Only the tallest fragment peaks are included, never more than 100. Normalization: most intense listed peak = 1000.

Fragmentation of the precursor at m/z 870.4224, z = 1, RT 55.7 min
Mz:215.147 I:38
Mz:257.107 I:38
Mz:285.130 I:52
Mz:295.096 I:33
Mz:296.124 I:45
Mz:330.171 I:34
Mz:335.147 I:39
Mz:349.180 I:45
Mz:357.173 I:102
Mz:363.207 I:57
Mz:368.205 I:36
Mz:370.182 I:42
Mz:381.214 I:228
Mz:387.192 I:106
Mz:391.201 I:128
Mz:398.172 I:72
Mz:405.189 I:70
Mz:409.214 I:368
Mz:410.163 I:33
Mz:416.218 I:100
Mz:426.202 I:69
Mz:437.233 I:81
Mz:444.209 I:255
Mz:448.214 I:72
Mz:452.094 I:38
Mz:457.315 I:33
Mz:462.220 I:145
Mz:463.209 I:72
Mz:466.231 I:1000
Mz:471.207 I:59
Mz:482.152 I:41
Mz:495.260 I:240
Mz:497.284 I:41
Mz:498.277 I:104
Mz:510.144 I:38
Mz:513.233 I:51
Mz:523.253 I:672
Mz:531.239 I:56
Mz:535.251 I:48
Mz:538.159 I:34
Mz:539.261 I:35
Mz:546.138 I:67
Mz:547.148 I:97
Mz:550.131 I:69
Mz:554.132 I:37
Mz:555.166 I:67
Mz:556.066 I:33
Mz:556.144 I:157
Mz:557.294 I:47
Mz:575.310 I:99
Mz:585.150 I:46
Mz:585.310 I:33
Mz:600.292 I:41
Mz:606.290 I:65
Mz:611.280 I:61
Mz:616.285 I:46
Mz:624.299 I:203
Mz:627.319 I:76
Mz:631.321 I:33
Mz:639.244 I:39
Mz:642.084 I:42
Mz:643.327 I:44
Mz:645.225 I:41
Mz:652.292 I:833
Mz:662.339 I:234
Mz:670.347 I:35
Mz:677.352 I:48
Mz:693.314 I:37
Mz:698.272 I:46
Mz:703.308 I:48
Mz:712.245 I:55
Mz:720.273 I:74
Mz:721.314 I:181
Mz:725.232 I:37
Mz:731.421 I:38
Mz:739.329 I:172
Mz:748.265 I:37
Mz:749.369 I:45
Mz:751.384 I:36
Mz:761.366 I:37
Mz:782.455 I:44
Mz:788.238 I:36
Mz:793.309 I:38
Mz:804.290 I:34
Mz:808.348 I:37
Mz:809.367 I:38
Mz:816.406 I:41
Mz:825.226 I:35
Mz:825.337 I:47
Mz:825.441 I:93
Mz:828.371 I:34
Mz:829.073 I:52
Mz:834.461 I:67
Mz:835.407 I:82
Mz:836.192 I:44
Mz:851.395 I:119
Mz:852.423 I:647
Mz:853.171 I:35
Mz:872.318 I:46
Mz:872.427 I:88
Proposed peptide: (-17.03)-QPSLGGESL
Match confidence: very strong
Modified residues: cyclisation to pyroglutamate on the N-terminus
Formula: C37H59N9O15
Monoisotopic mass: 869.4131 Da
Mass error: +2.4 ppm
Intensity explained: 58%
Bonds covered: 7 of 8
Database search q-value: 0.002
Protein match: Zinc finger protein 410 (ZNF410, Q86VK4)
Peak assignments: b3 = 296.124, y3-H2O = 330.171, internal LGGE = 357.173, a4 = 381.214, y4-H2O = 387.192, b4-H2O = 391.201, b4 = 409.214, y5-H2O = 444.209, b5-H2O = 448.214, y5 = 462.220, b5 = 466.231, a6 = 495.260, b6 = 523.253, y6-H2O = 557.294, y6 = 575.310, a7 = 624.299, b7 = 652.292, y7 = 662.339, b8-H2O = 721.314, b8 = 739.329, p-H2O = 852.423

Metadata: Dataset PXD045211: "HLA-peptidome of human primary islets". Sample source (organism): Homo sapiens. Experimental condition: material: pancreatic islets; clinical group: non-diabetic donor; treatment: none (untreated); extract: HLA class I-bound peptides (W6/32 immunoprecipitation). Keep in mind that nobody digested this sample with a protease before measuring it. The mass spectrometer was timsTOF SCP.